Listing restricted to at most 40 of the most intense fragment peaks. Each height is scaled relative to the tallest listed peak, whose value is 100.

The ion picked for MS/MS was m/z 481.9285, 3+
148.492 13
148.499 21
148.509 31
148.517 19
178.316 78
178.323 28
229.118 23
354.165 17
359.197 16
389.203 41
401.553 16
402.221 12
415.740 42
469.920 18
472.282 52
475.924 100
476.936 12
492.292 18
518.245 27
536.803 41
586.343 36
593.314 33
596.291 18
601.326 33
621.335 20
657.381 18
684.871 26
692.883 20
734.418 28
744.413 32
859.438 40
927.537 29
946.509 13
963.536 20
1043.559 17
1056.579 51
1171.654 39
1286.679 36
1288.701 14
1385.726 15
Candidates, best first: {"ELEELLDALKDR": "high"}
Bonds covered: 9 of 11; Neutral mass: 1442.764 Da; Order taken from the database: E1-L2, A8-L9
Peaks accounted for:
229.118: int LD
354.165: b3-H2O
359.197: y6(2+)
389.203: c3
402.221: z3
415.740: y7(2+)
472.282: y8(2+)
475.924: parent-H2O(3+)
518.245: c4
536.803: y9(2+)
586.343: z5
593.314: z10(2+)
596.291: b5-H2O
601.326: y10(2+)
744.413: c6
859.438: c7
927.537: z8
1043.559: c9
1056.579: z9
1171.654: c10
1286.679: c11

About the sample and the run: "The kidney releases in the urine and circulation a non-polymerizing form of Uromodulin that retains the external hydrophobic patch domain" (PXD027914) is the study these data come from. Conditions of this sample: organism: Homo sapiens; method: Orbitrap Fusion Lumos, trypsin digest, EThcD. The proteins had been digested by trypsin. Fragmentation by EThcD.